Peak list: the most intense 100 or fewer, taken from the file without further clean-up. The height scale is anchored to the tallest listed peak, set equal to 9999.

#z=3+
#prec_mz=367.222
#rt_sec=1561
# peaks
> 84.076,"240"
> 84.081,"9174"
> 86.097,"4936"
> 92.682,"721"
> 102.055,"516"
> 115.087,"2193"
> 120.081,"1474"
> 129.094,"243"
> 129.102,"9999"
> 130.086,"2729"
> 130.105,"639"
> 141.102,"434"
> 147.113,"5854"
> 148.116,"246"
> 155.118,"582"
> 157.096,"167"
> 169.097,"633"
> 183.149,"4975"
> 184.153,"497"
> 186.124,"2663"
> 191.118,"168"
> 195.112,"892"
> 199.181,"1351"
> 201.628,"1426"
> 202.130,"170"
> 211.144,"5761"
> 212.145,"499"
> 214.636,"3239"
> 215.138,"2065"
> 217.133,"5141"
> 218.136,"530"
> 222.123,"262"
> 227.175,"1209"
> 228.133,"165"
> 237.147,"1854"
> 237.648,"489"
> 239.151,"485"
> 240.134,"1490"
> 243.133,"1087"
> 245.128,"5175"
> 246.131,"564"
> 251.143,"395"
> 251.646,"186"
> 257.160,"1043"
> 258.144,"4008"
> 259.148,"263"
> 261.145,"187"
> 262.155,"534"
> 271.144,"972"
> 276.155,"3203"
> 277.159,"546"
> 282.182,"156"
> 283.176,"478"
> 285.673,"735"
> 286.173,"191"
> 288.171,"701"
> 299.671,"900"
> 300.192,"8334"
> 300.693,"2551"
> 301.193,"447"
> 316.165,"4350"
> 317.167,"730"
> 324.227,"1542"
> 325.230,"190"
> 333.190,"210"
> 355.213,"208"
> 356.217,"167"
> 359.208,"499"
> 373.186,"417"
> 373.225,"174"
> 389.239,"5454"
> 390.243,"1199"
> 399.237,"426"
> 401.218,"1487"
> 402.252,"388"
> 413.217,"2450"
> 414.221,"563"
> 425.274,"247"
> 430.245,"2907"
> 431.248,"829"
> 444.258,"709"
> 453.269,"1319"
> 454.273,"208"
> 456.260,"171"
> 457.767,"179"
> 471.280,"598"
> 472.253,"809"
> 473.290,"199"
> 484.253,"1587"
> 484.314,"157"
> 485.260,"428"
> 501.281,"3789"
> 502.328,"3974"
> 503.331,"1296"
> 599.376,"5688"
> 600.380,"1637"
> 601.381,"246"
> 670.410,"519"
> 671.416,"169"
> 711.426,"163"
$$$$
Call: GKPFAPLLEK
Reliability: 99%
Not ruled out: -
PTMs: none | Chemical formula: C53H86N12O13 | Calculated mass: 1098.6437 Da | Backbone bonds with an ion: 8 of 9 | Observed mass: 1098.644 Da | Residues the ladder does not order: G1-K2
Peaks accounted for: imm. K-NH3 (84.081); imm. L/I (86.097); imm. E (102.055); imm. F (120.081); y(1)-H2O (129.102); y(1)-NH3 (130.086); y(1)-H2O isotope (130.105); y(1) (147.113); y(1) isotope (148.116); b(2)-NH3 (169.097); internal PL-CO (183.149); internal PL-CO isotope (184.153); b(2) (186.124); internal LL-CO (199.181); internal PL (211.144); internal PL isotope (212.145); internal LE-CO (215.138); internal PF-CO (217.133); internal PF-CO isotope (218.136); internal LL (227.175); internal LE (243.133); internal PF (245.128); internal PF isotope (246.131); b(5)^2 (251.143); b(5)^2 isotope (251.646); y(2)-H2O (258.144); y(2)-H2O isotope (259.148); y(2) (276.155); y(2) isotope (277.159); internal APL (282.182); b(3) (283.176); b(6)^2 (299.671); y(5)^2 (300.192); y(5)^2 isotope (300.693); y(5)^2 2nd isotope (301.193); internal PFA (316.165); internal PFA isotope (317.167); internal PLL (324.227); internal PLL isotope (325.230); internal LLE (356.217); internal KPF (373.225); y(3) (389.239); y(3) isotope (390.243); a(4) (402.252); b(4)-NH3 (413.217); b(4)-NH3 isotope (414.221); b(4) (430.245); b(4) isotope (431.248); internal KPFA (444.258); internal PLLE (453.269); internal PLLE isotope (454.273); y(8)^2 (457.767); a(5) (473.290); b(5)-NH3 (484.253); y(4)-H2O (484.314); b(5)-NH3 isotope (485.260); b(5) (501.281); y(4) (502.328); y(4) isotope (503.331); y(5) (599.376); y(5) isotope (600.380); y(5) 2nd isotope (601.381); y(6) (670.410); y(6) isotope (671.416)

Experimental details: The sample: method: data-dependent acquisition. The proteins were cleaved with trypsin. The fragmentation method was HCD.